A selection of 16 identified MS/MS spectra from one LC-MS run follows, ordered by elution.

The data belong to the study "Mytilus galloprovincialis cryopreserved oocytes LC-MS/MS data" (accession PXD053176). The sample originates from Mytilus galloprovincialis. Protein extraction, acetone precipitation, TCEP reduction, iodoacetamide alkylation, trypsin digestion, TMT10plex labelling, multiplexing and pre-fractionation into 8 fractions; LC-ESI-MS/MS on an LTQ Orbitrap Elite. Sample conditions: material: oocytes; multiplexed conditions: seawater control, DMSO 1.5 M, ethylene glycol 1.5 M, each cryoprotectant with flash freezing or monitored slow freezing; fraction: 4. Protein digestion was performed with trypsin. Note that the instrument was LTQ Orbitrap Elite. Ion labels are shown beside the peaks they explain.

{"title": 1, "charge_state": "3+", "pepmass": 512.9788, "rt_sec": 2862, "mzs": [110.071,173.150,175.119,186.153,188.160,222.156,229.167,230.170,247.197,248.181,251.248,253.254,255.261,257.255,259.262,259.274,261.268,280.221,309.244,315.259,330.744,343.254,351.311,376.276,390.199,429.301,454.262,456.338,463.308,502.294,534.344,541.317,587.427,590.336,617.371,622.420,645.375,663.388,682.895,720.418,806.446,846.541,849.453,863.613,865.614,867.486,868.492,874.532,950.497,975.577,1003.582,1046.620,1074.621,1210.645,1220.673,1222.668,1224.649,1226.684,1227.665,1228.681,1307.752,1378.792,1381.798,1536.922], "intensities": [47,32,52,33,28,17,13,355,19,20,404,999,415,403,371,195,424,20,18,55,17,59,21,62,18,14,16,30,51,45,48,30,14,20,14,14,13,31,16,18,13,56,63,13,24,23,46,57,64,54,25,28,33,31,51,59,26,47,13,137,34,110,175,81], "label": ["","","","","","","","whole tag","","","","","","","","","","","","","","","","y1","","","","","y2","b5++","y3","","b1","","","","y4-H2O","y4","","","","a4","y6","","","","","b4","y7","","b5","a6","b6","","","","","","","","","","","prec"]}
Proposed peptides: {"[TMT6plex]-K[TMT6plex]TGEEASK[TMT6plex]": "good"}
Molecular formula: C58[13C]12H120N13[15N]3O21
Calculated monoisotopic mass: 1535.9128 Da
Precursor mass error: +1.2 ppm
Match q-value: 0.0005

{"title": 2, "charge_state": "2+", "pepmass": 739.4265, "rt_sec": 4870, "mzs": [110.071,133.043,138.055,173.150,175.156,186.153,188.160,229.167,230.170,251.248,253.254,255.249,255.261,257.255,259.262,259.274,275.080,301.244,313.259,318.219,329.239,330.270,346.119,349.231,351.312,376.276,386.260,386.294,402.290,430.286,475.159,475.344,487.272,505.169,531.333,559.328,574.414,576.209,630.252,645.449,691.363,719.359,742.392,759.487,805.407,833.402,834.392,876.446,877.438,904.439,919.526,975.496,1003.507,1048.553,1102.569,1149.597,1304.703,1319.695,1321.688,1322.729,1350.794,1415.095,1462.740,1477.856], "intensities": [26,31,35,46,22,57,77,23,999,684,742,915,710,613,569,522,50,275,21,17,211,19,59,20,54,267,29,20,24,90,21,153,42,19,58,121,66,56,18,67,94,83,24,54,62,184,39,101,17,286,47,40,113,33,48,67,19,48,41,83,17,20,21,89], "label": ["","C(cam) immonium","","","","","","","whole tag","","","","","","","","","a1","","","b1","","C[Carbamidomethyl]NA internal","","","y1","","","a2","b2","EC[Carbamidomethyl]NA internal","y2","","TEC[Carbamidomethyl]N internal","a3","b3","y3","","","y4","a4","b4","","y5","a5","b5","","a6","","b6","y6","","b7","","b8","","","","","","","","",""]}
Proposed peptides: {"[TMT6plex]-VTEC[Carbamidomethyl]NAVVK[TMT6plex]": "firm"}
Molecular formula: C58[13C]8H114N14[15N]2O19S
Calculated monoisotopic mass: 1476.8376 Da
Precursor mass error: +0.6 ppm
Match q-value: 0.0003

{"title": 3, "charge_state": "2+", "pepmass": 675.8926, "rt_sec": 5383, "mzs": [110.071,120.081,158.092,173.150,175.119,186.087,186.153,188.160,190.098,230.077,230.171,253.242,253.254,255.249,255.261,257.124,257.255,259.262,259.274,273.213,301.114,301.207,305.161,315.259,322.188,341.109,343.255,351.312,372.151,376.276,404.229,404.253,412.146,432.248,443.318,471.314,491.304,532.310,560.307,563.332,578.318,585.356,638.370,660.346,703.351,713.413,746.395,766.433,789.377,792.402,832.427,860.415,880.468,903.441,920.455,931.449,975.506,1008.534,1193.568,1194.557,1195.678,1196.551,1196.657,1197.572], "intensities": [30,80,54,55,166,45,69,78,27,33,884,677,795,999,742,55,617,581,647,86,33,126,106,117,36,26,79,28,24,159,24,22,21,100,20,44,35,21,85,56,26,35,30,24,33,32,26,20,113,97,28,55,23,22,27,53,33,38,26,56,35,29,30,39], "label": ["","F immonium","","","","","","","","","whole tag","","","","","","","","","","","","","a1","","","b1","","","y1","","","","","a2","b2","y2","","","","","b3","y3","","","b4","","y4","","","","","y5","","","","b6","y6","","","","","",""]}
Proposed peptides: {"[TMT6plex]-IQNQFDK[TMT6plex]": "good"}
Molecular formula: C55[13C]8H101N13[15N]2O17
Calculated monoisotopic mass: 1349.7709 Da
Precursor mass error: -0.2 ppm
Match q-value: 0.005

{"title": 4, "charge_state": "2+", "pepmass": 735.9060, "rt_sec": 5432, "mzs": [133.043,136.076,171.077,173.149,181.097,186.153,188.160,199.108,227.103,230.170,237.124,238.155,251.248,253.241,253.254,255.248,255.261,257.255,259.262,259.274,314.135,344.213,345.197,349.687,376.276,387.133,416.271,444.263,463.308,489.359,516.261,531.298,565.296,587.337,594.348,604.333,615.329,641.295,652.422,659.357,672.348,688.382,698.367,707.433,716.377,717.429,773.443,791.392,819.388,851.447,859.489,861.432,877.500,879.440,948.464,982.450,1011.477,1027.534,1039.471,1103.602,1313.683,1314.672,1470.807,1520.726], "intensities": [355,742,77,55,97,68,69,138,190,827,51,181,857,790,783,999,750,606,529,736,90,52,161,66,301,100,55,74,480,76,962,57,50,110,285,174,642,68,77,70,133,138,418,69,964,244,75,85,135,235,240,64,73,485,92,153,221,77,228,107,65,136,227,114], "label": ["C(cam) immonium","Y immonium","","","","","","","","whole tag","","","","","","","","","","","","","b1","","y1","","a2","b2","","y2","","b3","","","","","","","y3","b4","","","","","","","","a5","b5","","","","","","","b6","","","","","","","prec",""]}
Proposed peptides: {"[TMT6plex]-DVSQC[Carbamidomethyl]YIK[TMT6plex]": "good"}
Molecular formula: C59[13C]8H109N13[15N]2O19S
Calculated monoisotopic mass: 1469.7954 Da
Precursor mass error: +1.4 ppm
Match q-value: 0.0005

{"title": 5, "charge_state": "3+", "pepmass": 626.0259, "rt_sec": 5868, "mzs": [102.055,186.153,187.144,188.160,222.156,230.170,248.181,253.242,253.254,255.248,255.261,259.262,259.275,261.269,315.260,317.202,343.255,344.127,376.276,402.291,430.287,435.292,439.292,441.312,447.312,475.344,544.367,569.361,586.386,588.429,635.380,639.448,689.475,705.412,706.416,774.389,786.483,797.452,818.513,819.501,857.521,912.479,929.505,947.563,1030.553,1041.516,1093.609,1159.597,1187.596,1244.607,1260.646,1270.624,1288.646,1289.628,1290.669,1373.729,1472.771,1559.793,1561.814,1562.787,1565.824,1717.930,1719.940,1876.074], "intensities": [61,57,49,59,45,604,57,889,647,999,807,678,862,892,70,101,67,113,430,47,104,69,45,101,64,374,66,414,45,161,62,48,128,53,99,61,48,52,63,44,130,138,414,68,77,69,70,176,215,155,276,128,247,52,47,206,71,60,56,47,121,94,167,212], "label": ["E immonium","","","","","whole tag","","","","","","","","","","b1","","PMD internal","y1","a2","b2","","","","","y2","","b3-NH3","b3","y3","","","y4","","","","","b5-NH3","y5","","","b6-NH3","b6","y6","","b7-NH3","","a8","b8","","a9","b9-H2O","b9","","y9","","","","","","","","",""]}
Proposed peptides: {"[TMT6plex]-SIRPMDEETIVK[TMT6plex]": "firm"}
Molecular formula: C76[13C]8H144N18[15N]2O25S
Calculated monoisotopic mass: 1875.0541 Da
Precursor mass error: +0.9 ppm
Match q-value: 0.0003

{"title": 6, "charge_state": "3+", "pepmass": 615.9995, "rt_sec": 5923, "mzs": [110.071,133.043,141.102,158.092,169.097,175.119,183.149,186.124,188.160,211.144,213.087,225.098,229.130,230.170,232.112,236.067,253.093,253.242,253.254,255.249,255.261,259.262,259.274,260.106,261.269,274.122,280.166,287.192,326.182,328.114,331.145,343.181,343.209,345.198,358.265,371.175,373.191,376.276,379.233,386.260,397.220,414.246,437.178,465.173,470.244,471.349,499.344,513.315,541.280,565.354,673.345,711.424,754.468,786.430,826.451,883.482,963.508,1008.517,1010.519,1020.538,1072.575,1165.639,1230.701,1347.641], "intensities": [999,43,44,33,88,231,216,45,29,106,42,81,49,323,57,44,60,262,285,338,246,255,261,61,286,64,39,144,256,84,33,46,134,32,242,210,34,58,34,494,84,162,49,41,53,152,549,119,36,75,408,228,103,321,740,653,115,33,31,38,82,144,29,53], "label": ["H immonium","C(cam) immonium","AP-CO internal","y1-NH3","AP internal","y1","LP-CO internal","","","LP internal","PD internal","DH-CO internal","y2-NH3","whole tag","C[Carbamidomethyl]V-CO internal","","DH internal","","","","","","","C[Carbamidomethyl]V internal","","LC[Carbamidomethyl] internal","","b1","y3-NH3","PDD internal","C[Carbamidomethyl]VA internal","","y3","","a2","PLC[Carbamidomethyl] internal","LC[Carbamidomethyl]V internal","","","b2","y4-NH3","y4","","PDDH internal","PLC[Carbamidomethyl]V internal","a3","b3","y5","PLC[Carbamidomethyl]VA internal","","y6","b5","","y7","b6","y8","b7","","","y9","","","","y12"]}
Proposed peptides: {"[TMT6plex]-GVLPDDHPLC[Carbamidomethyl]VAPAR": "firm"}
Molecular formula: C78[13C]4H133N22[15N]O23S
Calculated monoisotopic mass: 1844.9770 Da
Precursor mass error: -0.2 ppm
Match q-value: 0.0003

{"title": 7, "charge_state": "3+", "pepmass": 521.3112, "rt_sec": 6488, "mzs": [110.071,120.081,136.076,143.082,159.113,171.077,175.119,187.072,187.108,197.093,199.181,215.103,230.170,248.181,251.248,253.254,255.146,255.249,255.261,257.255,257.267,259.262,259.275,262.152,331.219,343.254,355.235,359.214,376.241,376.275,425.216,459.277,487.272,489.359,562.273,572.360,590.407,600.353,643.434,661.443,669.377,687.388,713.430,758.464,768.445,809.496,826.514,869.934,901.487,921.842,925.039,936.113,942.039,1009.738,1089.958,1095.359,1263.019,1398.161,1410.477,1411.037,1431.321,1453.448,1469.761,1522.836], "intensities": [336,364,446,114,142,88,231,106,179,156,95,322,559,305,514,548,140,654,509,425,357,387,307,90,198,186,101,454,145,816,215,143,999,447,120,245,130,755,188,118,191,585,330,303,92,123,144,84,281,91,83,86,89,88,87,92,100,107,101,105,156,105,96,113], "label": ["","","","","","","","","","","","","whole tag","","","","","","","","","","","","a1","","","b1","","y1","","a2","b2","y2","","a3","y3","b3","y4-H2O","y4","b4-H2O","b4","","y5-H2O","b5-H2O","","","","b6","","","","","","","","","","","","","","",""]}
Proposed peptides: {"[TMT6plex]-EQLSVDATLK[TMT6plex]": "firm"}
Molecular formula: C63[13C]8H122N14[15N]2O22
Calculated monoisotopic mass: 1560.9129 Da
Precursor mass error: -0.7 ppm
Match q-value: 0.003

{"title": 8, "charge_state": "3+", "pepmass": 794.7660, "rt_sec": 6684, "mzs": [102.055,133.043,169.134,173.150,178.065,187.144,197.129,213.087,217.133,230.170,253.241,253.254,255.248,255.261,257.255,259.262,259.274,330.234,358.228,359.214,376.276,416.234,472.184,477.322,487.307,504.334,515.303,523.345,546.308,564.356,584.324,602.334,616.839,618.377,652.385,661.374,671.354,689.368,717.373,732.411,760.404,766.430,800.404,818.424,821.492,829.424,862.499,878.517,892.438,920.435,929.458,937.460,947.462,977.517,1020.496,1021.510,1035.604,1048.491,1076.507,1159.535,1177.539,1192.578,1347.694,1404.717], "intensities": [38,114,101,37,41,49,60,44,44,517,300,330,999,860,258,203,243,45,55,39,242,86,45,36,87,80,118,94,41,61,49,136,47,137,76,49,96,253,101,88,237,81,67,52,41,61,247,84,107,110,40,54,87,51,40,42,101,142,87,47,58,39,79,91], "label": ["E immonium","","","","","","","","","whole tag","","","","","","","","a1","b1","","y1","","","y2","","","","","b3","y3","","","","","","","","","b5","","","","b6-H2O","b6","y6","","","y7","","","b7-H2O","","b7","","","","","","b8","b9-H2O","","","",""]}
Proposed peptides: {"[TMT6plex]-QTSGNTEETITIGGSLSTK[TMT6plex]": "good"}
Molecular formula: C94[13C]8H174N24[15N]2O38
Calculated monoisotopic mass: 2381.2691 Da
Precursor mass error: +2.9 ppm
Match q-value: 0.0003
Likely also present: [TMT6plex]-EGVSSAC[Carbamidomethyl]QPVC[Carbamidomethyl]DPFNQK[TMT6plex], charge 3, m/z 794.39; its peaks: b2 416.234, y2 504.334, b3 515.303, b4 602.334, y3 618.377, b5 689.368, b6 760.404, y5 862.499, b7 920.435, b8 1048.491

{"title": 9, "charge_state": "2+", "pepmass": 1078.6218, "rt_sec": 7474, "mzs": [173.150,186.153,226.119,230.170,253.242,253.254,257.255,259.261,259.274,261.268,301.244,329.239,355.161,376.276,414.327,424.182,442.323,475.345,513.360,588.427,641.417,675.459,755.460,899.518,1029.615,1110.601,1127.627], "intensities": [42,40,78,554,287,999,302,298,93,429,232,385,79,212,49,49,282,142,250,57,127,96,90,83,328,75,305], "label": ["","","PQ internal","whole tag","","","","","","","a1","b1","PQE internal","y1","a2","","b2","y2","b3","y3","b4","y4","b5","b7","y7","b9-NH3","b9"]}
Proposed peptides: {"[TMT6plex]-VLAQNSGLDPQESIVK[TMT6plex]": "firm"}
Molecular formula: C89[13C]8H164N22[15N]2O30
Calculated monoisotopic mass: 2155.2254 Da
Precursor mass error: +1.7 ppm
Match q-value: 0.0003

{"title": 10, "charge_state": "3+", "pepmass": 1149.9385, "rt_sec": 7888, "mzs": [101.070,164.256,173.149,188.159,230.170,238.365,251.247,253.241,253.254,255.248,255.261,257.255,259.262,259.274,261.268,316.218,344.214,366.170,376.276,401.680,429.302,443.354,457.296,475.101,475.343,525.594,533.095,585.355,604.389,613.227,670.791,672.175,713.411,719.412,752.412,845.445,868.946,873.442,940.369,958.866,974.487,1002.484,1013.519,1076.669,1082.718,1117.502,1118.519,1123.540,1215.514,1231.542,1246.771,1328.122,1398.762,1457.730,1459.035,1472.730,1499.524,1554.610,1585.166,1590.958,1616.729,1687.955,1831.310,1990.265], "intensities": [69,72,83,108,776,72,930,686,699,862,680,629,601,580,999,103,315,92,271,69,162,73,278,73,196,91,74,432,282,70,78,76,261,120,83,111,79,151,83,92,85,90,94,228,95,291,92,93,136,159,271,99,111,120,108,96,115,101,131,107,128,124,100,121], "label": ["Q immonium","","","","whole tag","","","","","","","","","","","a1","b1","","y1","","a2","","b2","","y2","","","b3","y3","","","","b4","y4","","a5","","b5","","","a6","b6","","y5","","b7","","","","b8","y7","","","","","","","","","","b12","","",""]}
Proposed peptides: {"[TMT6plex]-NLQQC[Carbamidomethyl]EDNNTGIQTQLDAVK[TMT6plex]DEVK[TMT6plex]": "firm"}
Molecular formula: C136[13C]12H246N37[15N]3O51S
Calculated monoisotopic mass: 3446.7920 Da
Precursor mass error: +0.5 ppm
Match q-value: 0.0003

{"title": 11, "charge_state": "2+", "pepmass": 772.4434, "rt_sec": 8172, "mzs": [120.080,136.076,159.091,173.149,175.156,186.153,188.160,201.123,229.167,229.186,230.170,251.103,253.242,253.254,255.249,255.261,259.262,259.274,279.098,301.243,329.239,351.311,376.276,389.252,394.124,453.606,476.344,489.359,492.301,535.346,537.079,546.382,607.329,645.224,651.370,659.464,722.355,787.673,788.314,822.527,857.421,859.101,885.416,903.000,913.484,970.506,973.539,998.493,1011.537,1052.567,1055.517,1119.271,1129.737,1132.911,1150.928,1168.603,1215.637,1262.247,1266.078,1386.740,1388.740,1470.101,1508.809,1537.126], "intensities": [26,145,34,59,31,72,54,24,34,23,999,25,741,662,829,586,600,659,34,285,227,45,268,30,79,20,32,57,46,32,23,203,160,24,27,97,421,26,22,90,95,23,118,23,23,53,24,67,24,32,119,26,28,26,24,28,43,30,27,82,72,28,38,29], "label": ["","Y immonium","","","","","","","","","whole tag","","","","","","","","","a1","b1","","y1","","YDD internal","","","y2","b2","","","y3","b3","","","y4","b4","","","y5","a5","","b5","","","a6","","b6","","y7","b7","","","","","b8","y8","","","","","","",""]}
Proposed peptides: {"[TMT6plex]-VYDDYLGLK[TMT6plex]": "firm"}
Molecular formula: C67[13C]8H116N12[15N]2O20
Calculated monoisotopic mass: 1542.8699 Da
Precursor mass error: +1.5 ppm
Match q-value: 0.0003

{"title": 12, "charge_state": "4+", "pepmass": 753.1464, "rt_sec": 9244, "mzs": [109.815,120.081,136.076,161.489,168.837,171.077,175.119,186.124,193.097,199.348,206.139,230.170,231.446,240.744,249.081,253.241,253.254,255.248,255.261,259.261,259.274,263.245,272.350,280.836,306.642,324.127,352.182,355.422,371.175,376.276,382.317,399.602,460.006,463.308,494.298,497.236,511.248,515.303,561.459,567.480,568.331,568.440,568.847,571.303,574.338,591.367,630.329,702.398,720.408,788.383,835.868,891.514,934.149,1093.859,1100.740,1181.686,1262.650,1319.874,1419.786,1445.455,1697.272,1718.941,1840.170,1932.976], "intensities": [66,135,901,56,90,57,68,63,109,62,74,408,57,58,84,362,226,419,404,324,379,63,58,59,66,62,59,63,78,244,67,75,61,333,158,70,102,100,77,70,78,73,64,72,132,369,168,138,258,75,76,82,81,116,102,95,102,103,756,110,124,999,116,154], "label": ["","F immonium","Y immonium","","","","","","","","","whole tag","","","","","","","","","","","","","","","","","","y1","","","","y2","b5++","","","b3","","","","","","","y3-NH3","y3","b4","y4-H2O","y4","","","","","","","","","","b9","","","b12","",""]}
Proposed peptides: {"[TMT6plex]-GIDDK[TMT6plex]FIGDLADYSTGYEQSK[TMT6plex]": "good"}
Molecular formula: C126[13C]12H212N27[15N]3O44
Calculated monoisotopic mass: 3008.5587 Da
Precursor mass error: -0.7 ppm
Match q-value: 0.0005

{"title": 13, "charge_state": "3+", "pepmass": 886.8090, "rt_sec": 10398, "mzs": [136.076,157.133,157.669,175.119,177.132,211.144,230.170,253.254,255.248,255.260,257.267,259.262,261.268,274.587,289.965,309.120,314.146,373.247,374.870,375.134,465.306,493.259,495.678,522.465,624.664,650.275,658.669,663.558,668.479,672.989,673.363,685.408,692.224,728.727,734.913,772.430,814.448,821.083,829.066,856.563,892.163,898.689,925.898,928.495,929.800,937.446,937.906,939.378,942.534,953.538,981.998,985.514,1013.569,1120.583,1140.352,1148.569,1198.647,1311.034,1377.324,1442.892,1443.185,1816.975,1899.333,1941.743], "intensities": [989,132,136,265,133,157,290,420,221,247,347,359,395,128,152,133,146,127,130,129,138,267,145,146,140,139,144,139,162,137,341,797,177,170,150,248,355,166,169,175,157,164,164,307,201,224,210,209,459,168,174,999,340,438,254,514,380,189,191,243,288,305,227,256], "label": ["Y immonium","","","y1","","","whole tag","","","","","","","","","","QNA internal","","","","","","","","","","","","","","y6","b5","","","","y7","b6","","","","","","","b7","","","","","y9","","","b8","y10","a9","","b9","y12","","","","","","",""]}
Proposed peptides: {"[TMT6plex]-GLGLDENGYAIQNAAGLVGQELAR": "good"}
Molecular formula: C112[13C]4H189N32[15N]O38
Calculated monoisotopic mass: 2657.3976 Da
Precursor mass error: +2.9 ppm
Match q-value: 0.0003

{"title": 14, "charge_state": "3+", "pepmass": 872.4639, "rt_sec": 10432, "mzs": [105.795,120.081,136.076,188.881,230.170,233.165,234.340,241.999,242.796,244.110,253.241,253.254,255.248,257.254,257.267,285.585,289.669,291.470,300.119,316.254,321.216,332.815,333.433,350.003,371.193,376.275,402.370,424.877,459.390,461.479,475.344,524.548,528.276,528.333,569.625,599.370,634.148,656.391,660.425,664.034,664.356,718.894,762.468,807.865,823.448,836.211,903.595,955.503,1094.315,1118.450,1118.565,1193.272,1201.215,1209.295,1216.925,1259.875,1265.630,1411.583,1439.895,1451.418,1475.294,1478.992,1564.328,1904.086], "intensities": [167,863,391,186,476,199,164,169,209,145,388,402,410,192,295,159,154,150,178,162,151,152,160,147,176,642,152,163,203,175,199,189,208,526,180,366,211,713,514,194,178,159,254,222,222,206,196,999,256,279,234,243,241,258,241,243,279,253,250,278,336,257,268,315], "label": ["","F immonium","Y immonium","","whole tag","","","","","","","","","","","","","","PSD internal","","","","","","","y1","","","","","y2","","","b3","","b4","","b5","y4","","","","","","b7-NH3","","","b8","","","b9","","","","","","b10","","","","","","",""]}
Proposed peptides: {"[TMT6plex]-ALNAGPSDYFFIDDVTGQVK[TMT6plex]": "good"}
Molecular formula: C114[13C]8H185N25[15N]2O36
Calculated monoisotopic mass: 2614.3685 Da
Precursor mass error: +0.5 ppm
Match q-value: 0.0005

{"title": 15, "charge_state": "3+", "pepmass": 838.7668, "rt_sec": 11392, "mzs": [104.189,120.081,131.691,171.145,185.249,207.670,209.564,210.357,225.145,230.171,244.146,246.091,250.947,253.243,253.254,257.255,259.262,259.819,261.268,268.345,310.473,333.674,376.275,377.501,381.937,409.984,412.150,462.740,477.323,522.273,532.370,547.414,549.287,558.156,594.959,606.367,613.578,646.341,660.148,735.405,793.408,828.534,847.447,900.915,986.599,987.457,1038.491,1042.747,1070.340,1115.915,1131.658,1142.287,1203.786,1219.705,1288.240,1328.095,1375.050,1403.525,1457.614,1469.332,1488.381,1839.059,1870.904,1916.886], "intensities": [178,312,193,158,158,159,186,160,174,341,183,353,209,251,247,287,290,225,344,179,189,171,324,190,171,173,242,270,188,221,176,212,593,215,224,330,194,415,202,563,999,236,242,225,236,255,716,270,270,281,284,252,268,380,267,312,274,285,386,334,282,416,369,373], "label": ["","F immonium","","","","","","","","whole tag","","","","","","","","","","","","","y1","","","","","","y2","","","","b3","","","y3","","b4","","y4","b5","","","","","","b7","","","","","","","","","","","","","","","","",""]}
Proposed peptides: {"[TMT6plex]-GFDPFMNLVVDESVEETK[TMT6plex]": "good"}
Molecular formula: C107[13C]8H178N22[15N]2O36S
Calculated monoisotopic mass: 2513.2765 Da
Precursor mass error: +0.8 ppm
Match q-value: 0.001

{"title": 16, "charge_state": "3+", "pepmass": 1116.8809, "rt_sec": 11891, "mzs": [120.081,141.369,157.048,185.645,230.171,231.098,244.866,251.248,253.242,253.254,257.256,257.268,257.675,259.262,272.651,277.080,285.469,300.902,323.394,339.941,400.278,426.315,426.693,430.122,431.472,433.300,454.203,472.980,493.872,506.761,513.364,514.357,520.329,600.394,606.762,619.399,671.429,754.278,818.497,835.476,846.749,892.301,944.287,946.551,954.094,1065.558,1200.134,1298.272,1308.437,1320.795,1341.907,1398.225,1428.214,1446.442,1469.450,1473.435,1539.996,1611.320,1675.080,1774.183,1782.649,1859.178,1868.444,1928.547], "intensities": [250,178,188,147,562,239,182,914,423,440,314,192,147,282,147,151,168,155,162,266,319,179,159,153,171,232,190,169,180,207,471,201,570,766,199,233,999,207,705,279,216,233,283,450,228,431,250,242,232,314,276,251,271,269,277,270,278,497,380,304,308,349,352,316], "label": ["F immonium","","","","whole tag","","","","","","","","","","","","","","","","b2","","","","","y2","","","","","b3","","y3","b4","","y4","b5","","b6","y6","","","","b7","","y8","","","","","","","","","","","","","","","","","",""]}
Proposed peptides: {"[TMT6plex]-GILSAFQNSMDSLDMDTEVTETDVSGK[TMT6plex]": "good"}
Molecular formula: C135[13C]8H232N32[15N]2O53S2
Calculated monoisotopic mass: 3347.6154 Da
Precursor mass error: +1.6 ppm
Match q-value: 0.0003